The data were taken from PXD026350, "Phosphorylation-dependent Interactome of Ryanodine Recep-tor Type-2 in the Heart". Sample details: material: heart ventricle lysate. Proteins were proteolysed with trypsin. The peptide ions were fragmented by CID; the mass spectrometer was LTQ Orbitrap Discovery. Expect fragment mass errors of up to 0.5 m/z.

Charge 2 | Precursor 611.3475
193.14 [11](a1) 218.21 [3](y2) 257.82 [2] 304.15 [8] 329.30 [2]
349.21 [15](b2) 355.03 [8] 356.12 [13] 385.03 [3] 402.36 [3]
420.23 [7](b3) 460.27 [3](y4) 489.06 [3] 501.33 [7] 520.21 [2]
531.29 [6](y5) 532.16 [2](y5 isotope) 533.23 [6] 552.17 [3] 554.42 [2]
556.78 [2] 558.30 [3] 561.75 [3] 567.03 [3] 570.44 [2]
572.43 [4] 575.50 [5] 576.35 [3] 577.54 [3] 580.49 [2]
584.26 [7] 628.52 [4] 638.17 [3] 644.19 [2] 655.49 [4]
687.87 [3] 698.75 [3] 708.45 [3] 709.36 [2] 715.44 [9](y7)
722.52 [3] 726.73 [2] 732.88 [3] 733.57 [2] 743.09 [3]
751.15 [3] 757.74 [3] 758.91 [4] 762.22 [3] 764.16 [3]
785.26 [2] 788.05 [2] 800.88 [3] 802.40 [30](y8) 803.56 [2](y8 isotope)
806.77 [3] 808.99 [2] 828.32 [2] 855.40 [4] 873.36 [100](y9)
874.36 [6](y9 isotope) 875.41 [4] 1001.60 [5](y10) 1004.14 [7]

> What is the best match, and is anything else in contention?
(+57.02)-YKASIAALEAK
Chance of being right: 85%
Also possible: nothing close

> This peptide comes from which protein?
Myosin-9 (Myh9, Q8VDD5), residues 1805 to 1815.

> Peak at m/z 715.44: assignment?
You are looking at y7 at m/z 715.44, which corresponds to the last 7 residues (IAALEAK), charge 1+.

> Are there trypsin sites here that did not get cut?
1 (after K2).